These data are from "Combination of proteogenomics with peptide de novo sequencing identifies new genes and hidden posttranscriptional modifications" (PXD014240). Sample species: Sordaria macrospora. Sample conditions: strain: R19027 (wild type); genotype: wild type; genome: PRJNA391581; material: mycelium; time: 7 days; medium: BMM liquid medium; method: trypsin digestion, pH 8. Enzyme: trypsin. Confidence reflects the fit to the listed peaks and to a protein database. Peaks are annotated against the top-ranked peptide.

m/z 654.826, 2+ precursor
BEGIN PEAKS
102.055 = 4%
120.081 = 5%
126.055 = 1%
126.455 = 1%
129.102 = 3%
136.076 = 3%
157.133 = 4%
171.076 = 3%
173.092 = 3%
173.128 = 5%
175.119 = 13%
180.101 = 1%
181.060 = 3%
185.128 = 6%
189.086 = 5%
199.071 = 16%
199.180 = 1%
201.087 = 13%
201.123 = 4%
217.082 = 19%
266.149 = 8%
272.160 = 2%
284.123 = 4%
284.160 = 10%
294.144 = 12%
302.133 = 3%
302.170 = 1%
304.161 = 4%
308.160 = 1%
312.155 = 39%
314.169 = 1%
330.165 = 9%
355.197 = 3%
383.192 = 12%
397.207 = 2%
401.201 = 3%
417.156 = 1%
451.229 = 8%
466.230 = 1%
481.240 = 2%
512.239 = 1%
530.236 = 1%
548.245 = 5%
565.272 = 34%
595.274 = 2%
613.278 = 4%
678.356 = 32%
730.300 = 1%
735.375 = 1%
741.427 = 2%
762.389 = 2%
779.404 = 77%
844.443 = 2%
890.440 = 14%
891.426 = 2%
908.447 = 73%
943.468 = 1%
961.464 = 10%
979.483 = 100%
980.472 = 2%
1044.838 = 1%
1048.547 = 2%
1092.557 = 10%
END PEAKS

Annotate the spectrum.
m/z 175.119: y_1
m/z 304.161: y_2
m/z 451.229: y_3
m/z 565.272: y_4
m/z 678.356: y_5
m/z 779.404: y_6
m/z 908.447: y_7
m/z 979.483: y_8
m/z 1092.557: y_9
m/z 217.082: b_2
m/z 330.165: b_3
m/z 401.201: b_4
m/z 548.245: y_4-17
m/z 890.440: y_7-18
m/z 891.426: y_7-17
m/z 961.464: y_8-18
m/z 481.240: y_8-18^2
m/z 199.071: b_2-18
m/z 312.155: b_3-18
m/z 383.192: b_4-18
m/z 512.239: b_5-18
m/z 613.278: b_6-18
m/z 102.055: a_1
m/z 189.086: a_2
m/z 302.170: a_3
m/z 157.133: int(IA-28)
m/z 173.092: int(AE-28)
m/z 173.128: int(SI-28)
m/z 185.128: int(IA)
m/z 201.087: int(AE)
m/z 201.123: int(SI)
m/z 272.160: int(SIA)
m/z 284.123: int(AET-18)
m/z 302.133: int(AET)
m/z 314.169: int(IAE)
m/z 120.081: F immonium

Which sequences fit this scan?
{"ESIAETINFER": 0.99}

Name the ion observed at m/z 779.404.
Peak at m/z 779.404, assigned y_6: the last 6 residues (TINFER), charge 1+.

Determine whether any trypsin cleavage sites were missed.
Missed cleavages: none.

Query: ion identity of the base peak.
Ion: y_8. m/z: 979.483. Corresponds to the last 8 residues (AETINFER), charge 1+.